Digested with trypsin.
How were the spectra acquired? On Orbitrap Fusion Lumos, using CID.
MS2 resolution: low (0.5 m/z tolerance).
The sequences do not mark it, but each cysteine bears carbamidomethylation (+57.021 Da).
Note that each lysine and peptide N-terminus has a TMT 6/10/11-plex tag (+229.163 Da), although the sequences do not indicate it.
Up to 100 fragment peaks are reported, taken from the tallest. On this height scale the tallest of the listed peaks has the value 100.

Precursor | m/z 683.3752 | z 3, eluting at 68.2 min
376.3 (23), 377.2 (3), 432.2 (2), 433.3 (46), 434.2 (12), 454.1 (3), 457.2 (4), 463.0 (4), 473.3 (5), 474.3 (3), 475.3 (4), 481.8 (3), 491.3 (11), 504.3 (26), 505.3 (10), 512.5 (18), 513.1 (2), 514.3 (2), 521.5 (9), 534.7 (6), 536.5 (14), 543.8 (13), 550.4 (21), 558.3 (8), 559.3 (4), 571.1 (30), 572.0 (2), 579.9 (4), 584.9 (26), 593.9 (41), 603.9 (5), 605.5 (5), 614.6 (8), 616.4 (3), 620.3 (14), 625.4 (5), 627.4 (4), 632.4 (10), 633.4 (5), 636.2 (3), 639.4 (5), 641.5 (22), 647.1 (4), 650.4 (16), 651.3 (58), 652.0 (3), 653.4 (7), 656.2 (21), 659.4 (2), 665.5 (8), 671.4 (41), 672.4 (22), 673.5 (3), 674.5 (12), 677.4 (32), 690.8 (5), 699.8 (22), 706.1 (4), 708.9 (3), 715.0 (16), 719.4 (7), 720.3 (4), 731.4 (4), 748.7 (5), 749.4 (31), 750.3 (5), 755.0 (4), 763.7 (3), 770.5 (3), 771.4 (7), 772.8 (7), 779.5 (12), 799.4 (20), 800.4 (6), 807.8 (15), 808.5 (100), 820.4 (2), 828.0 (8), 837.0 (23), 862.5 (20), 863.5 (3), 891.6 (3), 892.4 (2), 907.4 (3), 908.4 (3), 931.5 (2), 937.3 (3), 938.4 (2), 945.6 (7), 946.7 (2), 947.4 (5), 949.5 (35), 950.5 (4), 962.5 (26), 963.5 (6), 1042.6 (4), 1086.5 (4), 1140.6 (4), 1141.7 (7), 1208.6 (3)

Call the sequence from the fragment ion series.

Given a precursor m/z of 683.3752 and a charge of 3+, the neutral mass equals 2047.104 Da.

y-ion ladder, read starting at the C-terminus, from H2O plus a proton (19.018):
y1 376.3: +357.3 = K(+229.16)
y2 491.3: +115.0 = D
y3 620.3: +129.0 = E
y4 749.4: +129.1 = E
y5 862.5: +113.1 = L/I
y6 949.5: +87.0 = S
y7 1086.5: +137.0 = H
From the last y ion up to MH+: 961.6 = an open gap

b ions in order from the N-terminus, measured from a proton (1.007):
b ion 558.3: +557.3 = an open gap
b ion 671.4: +113.1 = L/I
b ion 799.4: +128.0 = Q
b ion 962.5: +163.1 = Y

These steps get as far as (557.3 Da)LQYHSLEEDK, leaving the gaps open. L = Leu or Ile.

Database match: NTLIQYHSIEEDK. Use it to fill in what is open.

557.3 Da is (tmt)-NTL, whose residues add up to 557.338.
The whole peptide comes to 2047.099 Da, against 2047.104 measured.

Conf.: almost certain
Ions assigned:
376.3  y1
377.2  y1 iso1
475.3  y6++
491.3  y2
543.8  y7++
550.4  b7++
558.3  b3
559.3  b3 iso1
584.9  b8-H2O++
593.9  b8++
620.3  y3
625.4  y8++
641.5  b9-H2O++
650.4  b9++
653.4  b4-H2O
671.4  b4
672.4  b4 iso1
677.4  precursor-H2O+++
715.0  b10++
749.4  y4
750.3  y4 iso1
779.5  b11++
799.4  b5
800.4  b5 iso1
837.0  b12++
862.5  y5
863.5  y5 iso1
949.5  y6
950.5  y6 iso1
962.5  b6
963.5  b6 iso1
1086.5  y7